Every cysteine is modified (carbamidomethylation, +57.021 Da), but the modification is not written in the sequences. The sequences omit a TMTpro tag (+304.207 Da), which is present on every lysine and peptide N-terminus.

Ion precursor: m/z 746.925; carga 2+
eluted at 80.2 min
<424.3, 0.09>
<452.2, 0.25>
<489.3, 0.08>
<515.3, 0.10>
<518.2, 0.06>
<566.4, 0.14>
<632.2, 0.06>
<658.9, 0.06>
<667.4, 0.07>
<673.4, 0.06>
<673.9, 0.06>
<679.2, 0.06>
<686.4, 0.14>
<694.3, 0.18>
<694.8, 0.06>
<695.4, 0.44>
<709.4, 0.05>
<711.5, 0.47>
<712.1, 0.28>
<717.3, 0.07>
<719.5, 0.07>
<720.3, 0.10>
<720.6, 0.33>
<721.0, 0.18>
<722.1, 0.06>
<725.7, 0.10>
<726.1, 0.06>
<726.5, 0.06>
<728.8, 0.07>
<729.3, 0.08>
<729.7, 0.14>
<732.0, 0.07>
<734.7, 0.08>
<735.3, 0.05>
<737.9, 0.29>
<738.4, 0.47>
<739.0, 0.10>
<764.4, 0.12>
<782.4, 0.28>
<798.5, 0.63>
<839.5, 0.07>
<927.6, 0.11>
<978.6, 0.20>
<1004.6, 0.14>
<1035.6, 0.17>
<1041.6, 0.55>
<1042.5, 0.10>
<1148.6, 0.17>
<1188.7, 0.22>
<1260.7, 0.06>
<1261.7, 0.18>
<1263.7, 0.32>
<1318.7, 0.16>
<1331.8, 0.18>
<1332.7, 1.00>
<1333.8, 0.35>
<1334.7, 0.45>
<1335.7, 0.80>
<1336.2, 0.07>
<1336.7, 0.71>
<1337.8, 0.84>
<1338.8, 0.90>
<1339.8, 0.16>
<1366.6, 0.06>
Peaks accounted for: y5 = 515.3, y7 +PV = 711.5, y8 +S = 798.5, y9 +E = 927.6, y10 +N = 1041.6, b1 +F = 452.2, b2 +N = 566.4, b3 +E = 695.4, b4 +S = 782.4, b6 +PV = 978.6, b7 +G = 1035.6, b8 +L = 1148.6, b9 +L = 1261.7, b10 +G = 1318.7, b4-18 = 764.4, a1 = 424.3, a3 = 667.4, precursor-18^2 = 737.9, y10 13C = 1042.5
Matches:
1. FNESPVGLLGR: almost certain
Chemical formula: C61[13C]7H110N16[15N]2O19; Theoretical neutral mass: 1491.8370 Da; Bond coverage: 9 of 10; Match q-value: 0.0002; Source protein: TldE/PmbA family protein, Actinobacterial subgroup (KY5_1722, A0A291Q4N7); Location: 413-423; Protein's organism: Streptomyces formicae; Measured neutral mass: 1491.835 Da

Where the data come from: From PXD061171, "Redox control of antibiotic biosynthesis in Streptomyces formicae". This one is from Streptomyces formicae. The sample: material: whole-cell biomass; medium: SFM agar; time: 5 days growth. Proteins were proteolysed with trypsin. The spectra come from Orbitrap Eclipse, and fragmentation was by CID. Fragments were measured at unit resolution, so match them within 0.5 m/z.